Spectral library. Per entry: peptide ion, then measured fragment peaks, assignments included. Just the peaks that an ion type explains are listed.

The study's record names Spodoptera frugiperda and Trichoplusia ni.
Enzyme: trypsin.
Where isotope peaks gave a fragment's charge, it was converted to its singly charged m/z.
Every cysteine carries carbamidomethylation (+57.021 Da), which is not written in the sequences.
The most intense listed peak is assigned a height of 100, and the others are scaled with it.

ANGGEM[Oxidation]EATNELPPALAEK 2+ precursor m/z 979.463
1253.675  5 y(12),
1216.482  1 b(12)-NH3,
1182.638  7 y(11),
1120.422  1 b(11),
1103.393  1 b(11)-NH3,
1081.594  5 y(10),
967.550  2 y(9),
838.503  9 y(8),
759.261  1 b(8)-NH3,
725.419  100 y(7),
712.289  1 b(8)-CH4SO,
707.408  7 y(7)-H2O,
705.246  1 b(7),
688.225  3 b(7)-NH3,
677.252  1 a(7),
628.367  13 y(6),
579.314  9 int PPALAE,
559.185  2 b(6)-NH3,
531.314  3 y(5),
512.207  2 b(6)-CH4SO,
482.264  2 int PALAE,
460.277  9 y(4),
450.272  8 int PPALA,
449.172  1 int M[Oxidation]EAT,
412.146  3 b(5)-NH3,
411.163  2 b(5)-H2O,
391.128  2 int GGEM[Oxidation],
379.234  11 int LPPA,
353.218  2 int PALA,
348.121  4 int M[Oxidation]EA,
347.192  13 y(3),
334.106  2 int GEM[Oxidation],
283.103  2 b(4)-NH3,
282.179  3 int PAL,
277.085  9 int EM[Oxidation],
276.155  4 y(2),
266.150  8 int PPA,
259.074  3 int EM[Oxidation]-H2O,
258.145  5 y(2)-H2O,
244.093  3 int NE,
243.109  1 b(3),
201.087  2 int EA,
195.113  1 int PP,
186.087  2 b(2),
185.129  1 int AL,
173.092  1 int AT,
169.097  3 int PA,
147.113  8 y(1),
130.086  3 y(1)-NH3,
129.102  5 y(1)-H2O
Assignment confidence: very strong

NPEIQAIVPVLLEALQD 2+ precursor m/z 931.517
1174.677  10 b(11),
1061.597  35 b(10),
962.532  41 b(9),
865.477  100 b(8),
848.452  8 b(8)-NH3,
766.409  75 b(7),
653.329  47 b(6),
636.294  8 b(6)-NH3,
623.380  23 int PVLLEA,
582.290  7 b(5),
552.338  21 int PVLLE,
539.285  6 int PEIQA,
468.247  9 int PEIQ,
454.228  28 b(4),
356.217  7 int LLE,
341.145  21 b(3),
340.186  10 int PEI,
324.121  6 b(3)-NH3,
314.170  27 int LEA,
313.185  9 int IQA,
310.212  54 int IVP,
262.103  36 y(2),
245.077  47 y(2)-NH3,
244.093  66 y(2)-H2O,
243.134  34 int EI,
242.150  26 int IQ,
227.176  22 int LL,
227.103  8 int PE,
212.103  36 b(2),
197.128  49 int VP,
185.129  6 int AI,
169.134  13 int VP-CO,
157.133  7 int AI-CO
Assignment confidence: very strong

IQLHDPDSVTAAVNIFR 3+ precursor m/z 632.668
1106.546  8 b(10),
1088.538  31 b(10)-H2O,
1005.495  13 b(9),
987.488  9 b(9)-H2O,
906.433  32 b(8),
891.507  80 y(8),
888.419  41 b(8)-H2O,
819.399  19 b(7),
790.458  77 y(7),
719.419  100 y(6),
648.383  72 y(5),
607.320  52 b(5),
549.314  67 y(4),
532.289  13 y(4)-NH3,
494.238  9 int QLHD,
492.294  12 b(4),
464.299  6 a(4),
435.273  13 y(3),
366.177  27 int LHD,
355.235  5 b(3),
322.187  17 y(2),
305.160  18 y(2)-NH3,
285.156  11 int AVN,
244.129  12 int TAA,
242.150  26 b(2),
225.123  8 b(2)-NH3,
175.119  44 y(1),
158.092  7 y(1)-NH3,
120.081  27 imm F,
110.072  31 imm H
Assignment confidence: very strong